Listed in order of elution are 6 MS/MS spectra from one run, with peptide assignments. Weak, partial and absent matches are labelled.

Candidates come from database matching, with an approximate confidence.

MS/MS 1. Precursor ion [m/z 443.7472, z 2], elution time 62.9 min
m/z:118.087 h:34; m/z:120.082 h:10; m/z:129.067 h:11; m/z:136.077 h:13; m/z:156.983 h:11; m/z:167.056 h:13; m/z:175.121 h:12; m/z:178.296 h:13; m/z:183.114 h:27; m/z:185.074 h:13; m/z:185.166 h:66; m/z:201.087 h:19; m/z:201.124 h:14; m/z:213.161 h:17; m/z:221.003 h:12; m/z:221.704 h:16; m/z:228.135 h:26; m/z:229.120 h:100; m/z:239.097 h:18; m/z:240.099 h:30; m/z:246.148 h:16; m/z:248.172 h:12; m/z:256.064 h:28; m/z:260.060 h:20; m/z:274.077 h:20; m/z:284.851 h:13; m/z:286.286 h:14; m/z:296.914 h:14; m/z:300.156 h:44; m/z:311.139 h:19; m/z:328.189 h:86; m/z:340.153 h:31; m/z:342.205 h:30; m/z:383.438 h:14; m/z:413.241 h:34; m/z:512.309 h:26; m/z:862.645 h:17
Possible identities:
* VLDLAEQV - 80%
Neutral mass: 885.480 Da
Peak annotations:
mz,ion
118.087,y1
246.148,y2
213.161,b2
328.189,b3
512.309,b5
228.135,y2-18
229.120,y2-17
185.166,a2
300.156,DLA internal
342.205,LDL internal
413.241,LDLA internal

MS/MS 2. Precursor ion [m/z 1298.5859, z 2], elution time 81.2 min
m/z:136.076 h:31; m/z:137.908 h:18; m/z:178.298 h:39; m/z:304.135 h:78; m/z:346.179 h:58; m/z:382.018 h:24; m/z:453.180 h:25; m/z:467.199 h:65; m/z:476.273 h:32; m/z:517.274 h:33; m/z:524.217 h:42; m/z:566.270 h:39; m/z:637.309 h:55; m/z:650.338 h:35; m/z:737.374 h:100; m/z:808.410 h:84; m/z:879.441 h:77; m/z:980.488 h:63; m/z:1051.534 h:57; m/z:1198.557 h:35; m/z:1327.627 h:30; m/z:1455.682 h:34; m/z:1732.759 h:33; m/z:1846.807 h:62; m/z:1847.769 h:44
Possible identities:
* LC(cam)YVALDFEQEM(ox)AMAASSSSLEK - 45%
* LC(cam)YVALDFEQEMAM(ox)AASSSSLEK - 15%
Neutral mass: 2595.157 Da
Peak annotations under the best match:
mz,ion
476.273,y4
650.338,y6
737.374,y7
808.410,y8
879.441,y9
136.076,Y immonium

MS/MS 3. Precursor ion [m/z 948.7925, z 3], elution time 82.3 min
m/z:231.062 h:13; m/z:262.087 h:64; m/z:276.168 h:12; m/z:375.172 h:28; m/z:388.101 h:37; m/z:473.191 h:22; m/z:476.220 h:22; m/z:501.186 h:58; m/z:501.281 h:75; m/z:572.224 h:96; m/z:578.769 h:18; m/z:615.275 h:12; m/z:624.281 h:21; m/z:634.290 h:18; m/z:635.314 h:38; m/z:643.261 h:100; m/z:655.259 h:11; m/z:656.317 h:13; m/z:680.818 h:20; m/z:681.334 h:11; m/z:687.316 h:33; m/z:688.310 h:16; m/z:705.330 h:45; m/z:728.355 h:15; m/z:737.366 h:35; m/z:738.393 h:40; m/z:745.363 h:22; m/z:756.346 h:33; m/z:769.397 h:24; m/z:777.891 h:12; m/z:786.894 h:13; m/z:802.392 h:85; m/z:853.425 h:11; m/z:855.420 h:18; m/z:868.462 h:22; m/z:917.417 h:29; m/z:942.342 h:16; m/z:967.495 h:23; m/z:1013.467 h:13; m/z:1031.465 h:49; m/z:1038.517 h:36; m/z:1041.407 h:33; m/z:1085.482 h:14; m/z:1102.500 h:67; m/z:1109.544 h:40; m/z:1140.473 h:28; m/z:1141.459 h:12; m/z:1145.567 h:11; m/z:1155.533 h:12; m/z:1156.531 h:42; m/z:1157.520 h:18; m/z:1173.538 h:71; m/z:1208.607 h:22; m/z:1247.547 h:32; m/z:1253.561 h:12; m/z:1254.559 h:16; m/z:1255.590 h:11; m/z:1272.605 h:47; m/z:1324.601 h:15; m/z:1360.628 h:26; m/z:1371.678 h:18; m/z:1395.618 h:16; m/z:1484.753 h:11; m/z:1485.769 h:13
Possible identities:
* NM(ox)ITGTAPLDGC(cam)ILVVAANDGPM(ox)PQTR - 99%
Bonds covered: 16 of 26; Protein match: Elongation factor Tu, mitochondrial (TUFM, P49411); Neutral mass: 2843.356 Da
Peak annotations:
mz,ion
276.168,y2
501.281,y4
745.363,y6
917.417,y8
1031.465,y9
1102.500,y10
1173.538,y11
1272.605,y12
1371.678,y13
1484.753,y14
262.087,b2
375.172,b3
476.220,b4
634.290,b6
705.330,b7
1247.547,b12
1360.628,b13
738.393,y7-64
853.425,y8-64
1085.482,y10-17
1109.544,y11-64
1155.533,y11-18
1208.607,y12-64
1255.590,y12-17
687.316,b7-18
1013.467,b10-17
1485.769,y14 13C

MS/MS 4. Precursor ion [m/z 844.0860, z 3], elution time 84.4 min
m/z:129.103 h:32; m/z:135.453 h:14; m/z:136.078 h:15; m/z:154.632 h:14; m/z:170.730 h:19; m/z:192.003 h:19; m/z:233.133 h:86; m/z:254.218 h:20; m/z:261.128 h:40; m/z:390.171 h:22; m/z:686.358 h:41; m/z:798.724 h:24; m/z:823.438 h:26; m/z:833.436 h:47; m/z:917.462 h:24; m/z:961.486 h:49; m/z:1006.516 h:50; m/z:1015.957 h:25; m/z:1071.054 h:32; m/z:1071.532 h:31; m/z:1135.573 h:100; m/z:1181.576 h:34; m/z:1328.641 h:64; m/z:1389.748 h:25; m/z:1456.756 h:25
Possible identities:
* M(ox)LEENTNILKFGYQFTQQGPR - 90%
Bonds covered: 9 of 20; Protein match: Tropomodulin-3 (TMOD3, Q9NYL9); Neutral mass: 2529.236 Da
Peak annotations:
mz,ion
686.358,y6
833.436,y7
961.486,y8
1181.576,y10
1328.641,y11
1456.756,y12
1006.516,y17^2
1071.054,y18^2
1135.573,y19^2
261.128,b2
390.171,b3
233.133,a2
136.078,Y immonium

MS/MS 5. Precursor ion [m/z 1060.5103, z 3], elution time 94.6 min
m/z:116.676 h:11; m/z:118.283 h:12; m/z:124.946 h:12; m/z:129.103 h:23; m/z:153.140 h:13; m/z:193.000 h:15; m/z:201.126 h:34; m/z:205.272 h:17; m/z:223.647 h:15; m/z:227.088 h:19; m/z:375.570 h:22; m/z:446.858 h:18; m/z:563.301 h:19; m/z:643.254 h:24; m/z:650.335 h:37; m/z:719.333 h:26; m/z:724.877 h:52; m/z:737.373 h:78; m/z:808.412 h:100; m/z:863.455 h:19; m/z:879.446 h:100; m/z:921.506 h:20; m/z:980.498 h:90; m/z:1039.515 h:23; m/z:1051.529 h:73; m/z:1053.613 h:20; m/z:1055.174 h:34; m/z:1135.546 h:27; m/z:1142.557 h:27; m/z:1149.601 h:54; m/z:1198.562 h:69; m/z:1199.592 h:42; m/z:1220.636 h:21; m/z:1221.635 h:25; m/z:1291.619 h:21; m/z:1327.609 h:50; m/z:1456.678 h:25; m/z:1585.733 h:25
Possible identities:
* DIKEKLC(cam)YVALDFEQEM(ox)ATAASSSSLEK - 90%
Bonds covered: 12 of 27; Neutral mass: 3178.509 Da
Peak annotations:
mz,ion
563.301,y5
650.335,y6
737.373,y7
808.412,y8
879.446,y9
980.498,y10
1051.529,y11
1198.562,y12
1327.609,y13
1149.601,b9
1220.636,b10
724.877,b12^2
129.103,y1-18
719.333,y14-18^2
201.126,a2
1221.635,b10 13C

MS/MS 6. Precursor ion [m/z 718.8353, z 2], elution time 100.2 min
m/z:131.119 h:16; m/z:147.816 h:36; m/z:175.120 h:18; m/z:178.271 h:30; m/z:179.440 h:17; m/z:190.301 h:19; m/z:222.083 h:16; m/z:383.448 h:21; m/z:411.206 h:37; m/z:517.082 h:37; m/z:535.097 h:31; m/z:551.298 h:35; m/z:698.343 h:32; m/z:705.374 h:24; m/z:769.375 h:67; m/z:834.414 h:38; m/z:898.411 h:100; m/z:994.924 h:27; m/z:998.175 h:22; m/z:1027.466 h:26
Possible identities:
* (pyro)-QWLQEAM(ox)SAAFR - 99%
Bonds covered: 6 of 11; Protein match: Hsp70-binding protein 1 (HSPBP1, Q9NZL4); Neutral mass: 1435.656 Da
Peak annotations:
mz,ion
175.120,y1
551.298,y5
698.343,y6
769.375,y7
898.411,y8
411.206,b3
705.374,y7-64
834.414,y8-64

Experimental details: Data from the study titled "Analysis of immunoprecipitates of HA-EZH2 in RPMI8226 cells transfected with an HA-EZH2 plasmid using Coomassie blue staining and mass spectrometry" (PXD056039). The biological source of the sample is Homo sapiens. Recorded for this sample: strain: RPMI8226; material: myeloma cell line immunoprecipitate; genotype: transfected with HA-EZH2 plasmid; treatment: anti-HA immunoprecipitation (bait HA-EZH2); extract: anti-HA immunoprecipitate, SDS-PAGE gel band, trypsin digest. The proteins had been digested by trypsin. How were the spectra acquired? On LTQ Orbitrap, using HCD.